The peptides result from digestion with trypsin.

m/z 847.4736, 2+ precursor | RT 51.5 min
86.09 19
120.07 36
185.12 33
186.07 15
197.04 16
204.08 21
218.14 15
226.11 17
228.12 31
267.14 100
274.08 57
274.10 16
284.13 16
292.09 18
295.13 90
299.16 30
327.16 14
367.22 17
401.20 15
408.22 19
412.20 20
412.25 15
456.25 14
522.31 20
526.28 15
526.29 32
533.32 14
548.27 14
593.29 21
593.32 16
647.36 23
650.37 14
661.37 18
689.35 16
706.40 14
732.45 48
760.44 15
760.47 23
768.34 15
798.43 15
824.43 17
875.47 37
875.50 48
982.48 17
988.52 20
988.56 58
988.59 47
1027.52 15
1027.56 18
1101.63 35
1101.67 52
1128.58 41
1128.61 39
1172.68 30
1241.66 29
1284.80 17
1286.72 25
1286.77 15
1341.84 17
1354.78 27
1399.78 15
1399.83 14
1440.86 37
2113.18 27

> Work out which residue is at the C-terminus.
Lysine, i.e. K.

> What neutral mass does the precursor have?
The value is 1692.933 Da, the product of (m/z − 1.00728) and 2.

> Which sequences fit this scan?
1) FFLNALLDLNTTLAK [99%]

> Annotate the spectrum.
* 533.32 = y(5)
* 647.36 = y(6)
* 760.47 = y(7)
* 875.47 = y(8)
* 988.56 = y(9)
* 1101.63 = y(10)
* 1172.68 = y(11)
* 1286.72 = y(12)
* 1399.83 = y(13)
* 408.22 = b(3)
* 593.32 = b(5)
* 706.40 = b(6)
* 689.35 = b(6)-NH3

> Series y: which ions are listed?
y5, y6, y7, y8, y9, y10, y11, y12 and y13.

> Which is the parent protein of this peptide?
Phosphate acetyltransferase (pta, A0AAE7PEX6, Helicobacter pylori), residues 104 to 118; number of other genes with the same peptide: 1.